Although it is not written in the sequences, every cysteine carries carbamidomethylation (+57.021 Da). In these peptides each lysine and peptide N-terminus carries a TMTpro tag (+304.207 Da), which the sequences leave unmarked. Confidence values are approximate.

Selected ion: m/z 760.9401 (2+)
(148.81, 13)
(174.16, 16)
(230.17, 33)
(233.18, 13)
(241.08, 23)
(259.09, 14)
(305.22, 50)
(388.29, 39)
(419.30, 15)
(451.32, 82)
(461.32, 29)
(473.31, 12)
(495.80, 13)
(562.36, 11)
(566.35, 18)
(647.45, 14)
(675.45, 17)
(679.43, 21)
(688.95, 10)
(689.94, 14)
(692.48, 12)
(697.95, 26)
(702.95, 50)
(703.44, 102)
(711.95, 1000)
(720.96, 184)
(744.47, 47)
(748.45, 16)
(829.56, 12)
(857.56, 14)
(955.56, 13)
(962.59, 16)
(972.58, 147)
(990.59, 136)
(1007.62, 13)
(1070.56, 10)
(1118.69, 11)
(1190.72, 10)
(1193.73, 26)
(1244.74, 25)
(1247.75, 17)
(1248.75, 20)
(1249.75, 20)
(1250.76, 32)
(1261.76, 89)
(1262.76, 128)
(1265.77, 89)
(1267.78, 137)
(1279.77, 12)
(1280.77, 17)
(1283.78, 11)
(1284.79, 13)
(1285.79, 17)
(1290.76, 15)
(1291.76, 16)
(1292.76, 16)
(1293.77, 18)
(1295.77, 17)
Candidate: RTLS[Phospho]IDK
Assignment confidence: tentative
Other possibilities: RTIS[Phospho]LDK (tentative)
These differ only by I and L, which have the same mass.
Observed mass: 1519.866 Da
Peak annotations for the first candidate: intact tag at 305.22, y(1) at 451.32, b(1) at 461.32, b(2) at 562.36, y(2) at 566.35, a(3) at 647.45, b(3) at 675.45, y(3) at 679.43, precursor-H3PO4^2 at 711.95, b(4)-H3PO4 at 744.47, y(4)-H3PO4 at 748.45, b(5)-H3PO4 at 857.56, y(6)-H3PO4 at 962.59, b(6)-H3PO4 at 972.58, b(6) at 1070.56

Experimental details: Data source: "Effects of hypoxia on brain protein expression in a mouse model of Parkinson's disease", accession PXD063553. The sample comes from Mus musculus. Substantia nigra lysed in urea/SDS EPPS buffer, reduced, alkylated, SP3 cleanup, Lys-C/trypsin digestion, TMTpro labelling and pooling; Fe-NTA phosphopeptide enrichment, flow-through for total proteome with basic reversed-phase fractionation; Orbitrap Fusion Lumos/Eclipse LC-MS/MS. Sample conditions: strain: C57BL/6J; material: substantia nigra; extract: phosphopeptide enrichment (Fe-NTA); method: TMTpro multiplex, Orbitrap LC-MS/MS; mixed conditions: alpha-synuclein monomer or preformed fibril injection, normoxia (21% oxygen) or hypoxia (11% oxygen). Cleaved with trypsin. The peptide ions were fragmented by HCD.